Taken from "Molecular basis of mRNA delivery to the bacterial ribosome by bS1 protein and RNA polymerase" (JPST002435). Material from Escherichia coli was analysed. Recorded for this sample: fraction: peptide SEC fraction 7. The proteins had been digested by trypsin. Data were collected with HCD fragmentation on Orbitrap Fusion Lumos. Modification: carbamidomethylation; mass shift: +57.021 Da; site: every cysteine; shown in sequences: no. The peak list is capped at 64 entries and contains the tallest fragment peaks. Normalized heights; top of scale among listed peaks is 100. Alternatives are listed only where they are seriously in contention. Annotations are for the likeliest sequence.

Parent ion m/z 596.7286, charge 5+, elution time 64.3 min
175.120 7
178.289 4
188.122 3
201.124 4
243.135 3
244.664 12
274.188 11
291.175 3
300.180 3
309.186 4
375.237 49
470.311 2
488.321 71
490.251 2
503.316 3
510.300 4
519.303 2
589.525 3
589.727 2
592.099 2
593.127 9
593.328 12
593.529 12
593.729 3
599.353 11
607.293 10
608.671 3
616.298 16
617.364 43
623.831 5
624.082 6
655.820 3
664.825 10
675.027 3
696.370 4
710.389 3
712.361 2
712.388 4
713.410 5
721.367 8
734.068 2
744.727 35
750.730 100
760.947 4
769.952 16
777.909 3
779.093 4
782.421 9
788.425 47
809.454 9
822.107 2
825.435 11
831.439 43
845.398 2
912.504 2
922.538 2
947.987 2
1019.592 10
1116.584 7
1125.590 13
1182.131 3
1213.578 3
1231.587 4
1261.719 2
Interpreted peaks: 175.12 y1; 274.19 y2; 375.24 y3; 188.12 y3(2+); 488.32 y4; 244.66 y4(2+); 617.36 y5; 309.19 y5(2+); 713.41 y12(2+); 769.95 y13(2+); 1231.59 b10; 616.30 b10(2+); 664.83 b11(2+); 721.37 b12(2+); 777.91 b13(2+); 912.50 b15(2+); 608.67 b15(3+); 712.39 b18(3+); 1125.59 b19(2+); 750.73 b19(3+); 1182.13 b20(2+); 788.43 b20(3+); 831.44 b21(3+); 470.31 y4-18; 599.35 y5-18; 300.18 y5-18(2+); 760.95 y13-18(2+); 1213.58 b10-18; 607.29 b10-18(2+); 655.82 b11-18(2+); 712.36 b12-18(2+); 1116.58 b19-18(2+); 201.12 a2; 593.13 prec-18(5+); 593.33 prec-17(5+); 243.14 LE internal; 593.53 prec-17(5+) M+1; 593.73 prec-17(5+) M+2
Peptide call: EVKEEKPEFDPILLRPVDDLELTVR (prob. 99%)
PTMs: none
Theoretical neutral mass: 2978.5965 Da
Mass error: +3.4 ppm
Bonds covered: 12 of 24
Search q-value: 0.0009
Taxon: Escherichia coli
Order not fixed by the main ion series: E1-D10, L14-R15, P16-D18